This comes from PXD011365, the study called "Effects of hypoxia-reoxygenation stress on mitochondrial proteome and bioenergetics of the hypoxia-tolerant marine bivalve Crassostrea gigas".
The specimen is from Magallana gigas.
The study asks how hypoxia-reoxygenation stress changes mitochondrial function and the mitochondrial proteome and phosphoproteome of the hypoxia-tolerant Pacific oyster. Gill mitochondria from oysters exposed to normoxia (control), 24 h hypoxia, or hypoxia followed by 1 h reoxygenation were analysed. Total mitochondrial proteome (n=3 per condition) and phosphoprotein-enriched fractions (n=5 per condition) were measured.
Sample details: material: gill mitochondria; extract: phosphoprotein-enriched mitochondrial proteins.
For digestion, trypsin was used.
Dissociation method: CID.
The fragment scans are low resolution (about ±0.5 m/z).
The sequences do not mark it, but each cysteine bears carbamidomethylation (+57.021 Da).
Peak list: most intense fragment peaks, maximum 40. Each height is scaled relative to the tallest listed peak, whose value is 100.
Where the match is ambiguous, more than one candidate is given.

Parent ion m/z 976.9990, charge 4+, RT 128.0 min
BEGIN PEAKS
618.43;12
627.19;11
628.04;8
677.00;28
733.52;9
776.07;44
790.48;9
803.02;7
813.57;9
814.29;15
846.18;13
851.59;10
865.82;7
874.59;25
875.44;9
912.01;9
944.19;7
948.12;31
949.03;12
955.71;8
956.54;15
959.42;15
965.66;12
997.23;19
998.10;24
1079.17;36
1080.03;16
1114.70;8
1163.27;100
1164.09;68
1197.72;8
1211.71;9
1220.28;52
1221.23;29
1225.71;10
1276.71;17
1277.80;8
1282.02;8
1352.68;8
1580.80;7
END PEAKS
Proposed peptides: {"ELPDEDKIELAVINPAYVM[Oxidation]GPVINGSMSTSSEVVKR with an M+1 precursor": 0.25, "ELPDEDKIELAVIN[Deamidated]PAYVM[Oxidation]GPVINGSMSTSSEVVKR": 0.15, "something else": 0.60}
Annotated peaks for the first candidate: 846.18 is y16++ | 948.12 is y18++ | 1114.70 is y21++ | 1163.27 is y22++ | 776.07 is y22+++ | 1220.28 is y23++ | 1276.71 is y24++ | 851.59 is y24+++ | 627.19 is b11++ | 1352.68 is b12+ | 677.00 is b12++ | 733.52 is b13++ | 790.48 is b14++ | 1225.71 is a11+ | 874.59 is b16++ or y17++ | 1079.17 is y20++ or b19++